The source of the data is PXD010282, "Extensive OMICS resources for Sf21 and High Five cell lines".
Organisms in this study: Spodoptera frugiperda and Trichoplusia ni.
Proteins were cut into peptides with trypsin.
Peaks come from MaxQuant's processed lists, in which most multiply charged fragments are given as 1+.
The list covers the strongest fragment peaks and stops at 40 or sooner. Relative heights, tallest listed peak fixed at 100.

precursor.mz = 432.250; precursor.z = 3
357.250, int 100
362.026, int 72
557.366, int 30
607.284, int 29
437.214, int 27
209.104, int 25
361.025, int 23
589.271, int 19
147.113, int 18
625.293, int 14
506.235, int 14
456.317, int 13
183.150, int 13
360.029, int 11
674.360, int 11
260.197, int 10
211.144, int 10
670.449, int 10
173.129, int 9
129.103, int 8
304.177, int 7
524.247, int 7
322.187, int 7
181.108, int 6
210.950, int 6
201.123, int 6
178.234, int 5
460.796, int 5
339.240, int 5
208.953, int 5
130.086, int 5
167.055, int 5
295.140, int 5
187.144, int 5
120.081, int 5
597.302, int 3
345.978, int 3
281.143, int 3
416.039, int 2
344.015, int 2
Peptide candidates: {"HALDSTITVPLK": "99%"}
Mods: none
Elemental formula: C58H99N15O18
Share of listed intensity explained: 67%
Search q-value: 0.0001
Protein match: NADH dehydrogenase [ubiquinone] iron-sulfur protein 4, mitochondrial (LOC113501447, A0A7E5WCD8)
Residues: 90-101
Precursor neutral mass: 1293.728 Da
Order not fixed by the main ion series: H1-A2
Peaks accounted for:
y(1)-18 129.103
y(1)-17 130.086
y(1) 147.113
internal-TV-28 173.129
a(2) 181.108
internal-PL-28 183.150
internal-TV 201.123
b(2) 209.104
internal-PL 211.144
y(2) 260.197
b(3)-18 304.177
b(3) 322.187
y(3)-18 339.240
y(3) 357.250
b(4) 437.214
y(4) 456.317
b(5)-18 506.235
b(5) 524.247
y(5) 557.366
a(6) 597.302
b(6)-18 607.284
b(6) 625.293
y(6) 670.449